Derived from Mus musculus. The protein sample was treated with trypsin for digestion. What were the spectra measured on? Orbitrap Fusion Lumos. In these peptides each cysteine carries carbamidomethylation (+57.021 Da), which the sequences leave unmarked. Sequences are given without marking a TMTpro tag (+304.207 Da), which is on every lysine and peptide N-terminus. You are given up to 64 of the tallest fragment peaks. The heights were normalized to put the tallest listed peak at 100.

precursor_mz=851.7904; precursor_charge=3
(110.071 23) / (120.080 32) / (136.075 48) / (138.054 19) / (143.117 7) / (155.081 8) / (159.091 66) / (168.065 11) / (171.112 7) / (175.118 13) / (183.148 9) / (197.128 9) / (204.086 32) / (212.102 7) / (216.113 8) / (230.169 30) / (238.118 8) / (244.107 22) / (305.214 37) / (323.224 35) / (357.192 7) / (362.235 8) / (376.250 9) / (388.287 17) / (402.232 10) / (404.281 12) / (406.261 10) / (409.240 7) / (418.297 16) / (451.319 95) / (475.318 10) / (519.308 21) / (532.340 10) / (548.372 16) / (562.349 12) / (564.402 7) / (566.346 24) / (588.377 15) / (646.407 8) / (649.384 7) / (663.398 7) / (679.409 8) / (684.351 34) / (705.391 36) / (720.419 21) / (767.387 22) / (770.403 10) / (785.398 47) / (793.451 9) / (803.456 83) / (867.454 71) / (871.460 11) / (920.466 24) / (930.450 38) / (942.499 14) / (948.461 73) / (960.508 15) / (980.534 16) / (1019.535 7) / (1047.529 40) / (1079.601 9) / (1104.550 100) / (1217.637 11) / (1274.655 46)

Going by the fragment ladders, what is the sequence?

The precursor ion (m/z 851.7904, charge 3+) has a neutral mass of 2552.349 Da.

y ladder from the C-terminus, baseline water + proton = 19.018:
y1 451.319: +432.301 = K(+304.21)
y2 566.346: +115.027 = D
y4 770.403: +204.057 = a gap that could be G + M(+15.99)
y5 867.454: +97.051 = P
y6 980.534: +113.080 = L/I
Last y -> MH+ (whole peptide): 1572.82 = a stretch that the mass alone does not identify

b series read N-terminus first; origin at a proton (1.007):
b1 406.261: +405.254 = T with the terminal +304.21
b3 684.351: +278.090 = a gap that could be D + Y, or F + M, or M + M(+15.99)
b4 785.398: +101.047 = T
b5 948.461: +163.063 = Y
b6 1047.529: +99.068 = V
b7 1104.550: +57.021 = G
b8 1217.637: +113.087 = L/I
b9 1274.655: +57.018 = G

Between the cleavages of b 1274.655 and y 980.534, by the precursor mass: 299.17 = a gap that could be L/I + W

So far the sequence reads T[278.090]TYVGLG[299.17]LP[204.057]DK, with masses in place of the unread parts. Any L could be I.

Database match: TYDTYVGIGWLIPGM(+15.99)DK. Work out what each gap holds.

Gap 278.090 -> YD (278.090)
Gap 299.17 -> WL (299.163)
Gap 204.057 -> GM(+15.99) (204.057)
Calculated mass 2552.348 Da; observed 2552.349 Da.

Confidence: 99%
What each peak is: 136.08 (imm. Y) | 143.12 (internal GI-CO) | 155.08 (internal PG) | 159.09 (imm. W) | 171.11 (internal GI) | 216.11 (internal GW-CO) | 244.11 (internal GW) | 305.21 (cleaved tag) | 357.19 (y3++) | 406.26 (b1+) | 451.32 (y1+) | 566.35 (y2+) | 649.38 (y3-CH4SO+) | 684.35 (b3+) | 767.39 (b4-H2O+) | 770.40 (y4+) | 785.40 (b4+) | 803.46 (y12++) | 867.45 (y5+) | 920.47 (a5+) | 930.45 (b5-H2O+) | 948.46 (b5+) | 980.53 (y6+) | 1019.54 (a6+) | 1047.53 (b6+) | 1104.55 (b7+) | 1217.64 (b8+) | 1274.66 (b9+)